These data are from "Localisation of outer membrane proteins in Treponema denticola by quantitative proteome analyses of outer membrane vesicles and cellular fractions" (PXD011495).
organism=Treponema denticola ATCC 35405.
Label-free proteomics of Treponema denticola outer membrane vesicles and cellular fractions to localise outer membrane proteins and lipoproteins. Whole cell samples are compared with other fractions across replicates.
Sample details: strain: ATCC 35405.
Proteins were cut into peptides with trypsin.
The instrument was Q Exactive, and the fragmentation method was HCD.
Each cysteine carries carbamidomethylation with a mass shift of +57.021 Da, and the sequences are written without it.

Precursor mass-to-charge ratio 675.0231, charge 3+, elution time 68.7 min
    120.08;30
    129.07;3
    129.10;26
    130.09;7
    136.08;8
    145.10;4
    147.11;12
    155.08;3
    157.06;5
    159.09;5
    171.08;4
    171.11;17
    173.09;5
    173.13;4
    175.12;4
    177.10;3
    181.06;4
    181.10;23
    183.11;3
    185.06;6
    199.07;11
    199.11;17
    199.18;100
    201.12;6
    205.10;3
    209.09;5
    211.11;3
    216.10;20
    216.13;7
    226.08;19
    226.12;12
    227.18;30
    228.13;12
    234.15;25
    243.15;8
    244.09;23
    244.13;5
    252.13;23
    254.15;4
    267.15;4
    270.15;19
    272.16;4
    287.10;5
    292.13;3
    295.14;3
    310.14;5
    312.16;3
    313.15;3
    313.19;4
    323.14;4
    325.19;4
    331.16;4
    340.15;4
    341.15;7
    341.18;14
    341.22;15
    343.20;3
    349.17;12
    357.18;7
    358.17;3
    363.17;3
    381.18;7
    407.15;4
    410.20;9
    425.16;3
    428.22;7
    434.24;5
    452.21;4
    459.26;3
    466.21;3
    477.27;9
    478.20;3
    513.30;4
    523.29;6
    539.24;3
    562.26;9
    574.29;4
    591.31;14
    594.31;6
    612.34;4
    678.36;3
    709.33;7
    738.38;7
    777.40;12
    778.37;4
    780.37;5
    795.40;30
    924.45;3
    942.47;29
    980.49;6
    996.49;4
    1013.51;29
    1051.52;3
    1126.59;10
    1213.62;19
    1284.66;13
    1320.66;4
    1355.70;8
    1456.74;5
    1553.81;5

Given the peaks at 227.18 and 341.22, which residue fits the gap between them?
The step is 114.04; asparagine (N) has residue mass 114.04 and matches it.

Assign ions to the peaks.
147.11  y1
234.15  y2
349.17  y3
477.27  y4
591.31  y5
738.38  y6
795.40  y7
942.47  y8
1013.51  y9
1126.59  y10
1213.62  y11
1284.66  y12
1355.70  y13
678.36  y13++
1456.74  y14
1553.81  y15
777.40  y15++
227.18  b2
341.22  b3
129.10  y1-H2O
130.09  y1-NH3
216.13  y2-H2O
331.16  y3-H2O
459.26  y4-H2O
574.29  y5-NH3
778.37  y7-NH3
924.45  y8-H2O
996.49  y9-NH3
199.18  a2
145.10  internal-TA-CO
155.08  internal-TA-H2O
171.11  internal-PT-CO
173.09  internal-TA
173.13  internal-SL-CO
177.10  internal-FG-CO
181.10  internal-PT-H2O
183.11  internal-SL-H2O
199.11  internal-PT
201.12  internal-SL
205.10  internal-FG
216.10  internal-NE-CO
226.08  internal-NE-H2O
228.13  internal-IN
243.15  internal-NK
244.09  internal-NE
244.13  internal-KD
252.13  internal-PTA-H2O
254.15  internal-ASL-H2O
270.15  internal-PTA
272.16  internal-ASL
323.14  internal-NEP-H2O
341.15  internal-NEP
341.18  internal-PTAA
343.20  internal-AASL
357.18  internal-INE
358.17  internal-NKD
428.22  internal-PTAAS
466.21  internal-FGFN
120.08  imm F

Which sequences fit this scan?
IINEPTAASLAFGFNKDSK
Confidence: 99%
Close rivals: none found

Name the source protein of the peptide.
Chaperone protein DnaK (dnaK, Q73Q16), residues 165 to 183.

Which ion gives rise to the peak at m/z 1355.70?
m/z 1355.70 is labelled y13, which refers to the last 13 residues (AASLAFGFNKDSK), charge 1+.

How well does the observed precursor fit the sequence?
From the calculated m/z, 675.0213, an error of +2.6 ppm follows.